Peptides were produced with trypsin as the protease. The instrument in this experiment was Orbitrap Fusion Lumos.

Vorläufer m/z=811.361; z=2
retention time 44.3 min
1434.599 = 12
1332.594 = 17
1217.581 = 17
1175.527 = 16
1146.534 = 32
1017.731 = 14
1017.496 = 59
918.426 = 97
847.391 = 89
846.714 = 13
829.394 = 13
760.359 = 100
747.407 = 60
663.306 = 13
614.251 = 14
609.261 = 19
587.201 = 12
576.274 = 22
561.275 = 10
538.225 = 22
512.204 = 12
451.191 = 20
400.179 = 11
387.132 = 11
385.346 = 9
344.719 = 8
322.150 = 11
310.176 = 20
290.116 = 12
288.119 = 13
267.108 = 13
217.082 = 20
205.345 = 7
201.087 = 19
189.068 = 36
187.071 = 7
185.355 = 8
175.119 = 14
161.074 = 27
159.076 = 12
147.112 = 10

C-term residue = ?
The residue is lysine (K).

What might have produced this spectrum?
GMTDAEVASPSHEYK - firm

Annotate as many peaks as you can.
147.11 (y1), 310.18 (y2), 576.27 (y4), 663.31 (y5), 760.36 (y6), 847.39 (y7), 918.43 (y8), 1017.50 (y9), 1146.53 (y10), 1217.58 (y11), 1332.59 (y12), 189.07 (b2), 290.12 (b3), 387.13 (b4-H2O), 161.07 (a2), 159.08 (internal-AS), 187.07 (internal-DA), 201.09 (internal-AE), 217.08 (internal-TD), 267.11 (internal-HE), 288.12 (internal-TDA), 322.15 (internal-PSH), 451.19 (internal-PSHE), 614.25 (internal-PSHEY)

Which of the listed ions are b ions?
b2 and b3.

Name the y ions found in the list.
y1, y2, y4, y5, y6, y7, y8, y9, y10, y11 and y12.